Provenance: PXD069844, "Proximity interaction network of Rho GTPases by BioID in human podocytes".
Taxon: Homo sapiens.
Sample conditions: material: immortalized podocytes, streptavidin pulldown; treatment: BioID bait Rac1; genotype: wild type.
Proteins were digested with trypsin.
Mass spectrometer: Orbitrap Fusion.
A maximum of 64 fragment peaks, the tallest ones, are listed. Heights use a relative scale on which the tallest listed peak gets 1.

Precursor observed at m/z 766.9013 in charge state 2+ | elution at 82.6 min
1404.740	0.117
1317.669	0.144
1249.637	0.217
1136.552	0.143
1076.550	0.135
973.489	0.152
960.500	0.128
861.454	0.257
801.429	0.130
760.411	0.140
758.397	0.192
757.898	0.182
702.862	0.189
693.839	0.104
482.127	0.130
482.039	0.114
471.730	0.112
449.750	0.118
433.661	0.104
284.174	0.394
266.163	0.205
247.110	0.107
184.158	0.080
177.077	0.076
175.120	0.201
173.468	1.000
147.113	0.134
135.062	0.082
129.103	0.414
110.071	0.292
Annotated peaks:
147.113  y1+ +K
284.174  y2+ +H
760.411  y6+
861.454  y7+ +T
960.500  y8+ +V
1317.669  y11+ +LED
702.862  y12++ +S
973.489  b9+
1136.552  b10+ +Y
1249.637  b11+ +I
693.839  b12++ +H
129.103  y1-H2O+
266.163  y2-H2O+
757.898  precursor-H2O++
758.397  precursor-NH3++
110.071  Imm-H
Possible sequences:
- KSLEDVTAEYIHK - 99%
PTMs: none | Calculated mass: 1531.7882 Da | Protein: Ankycorbin (RAI14, Q9P0K7) | Position in protein: 666-678 | Taxon: Homo sapiens | Stretches of unproven order: L3-D5, A8-E9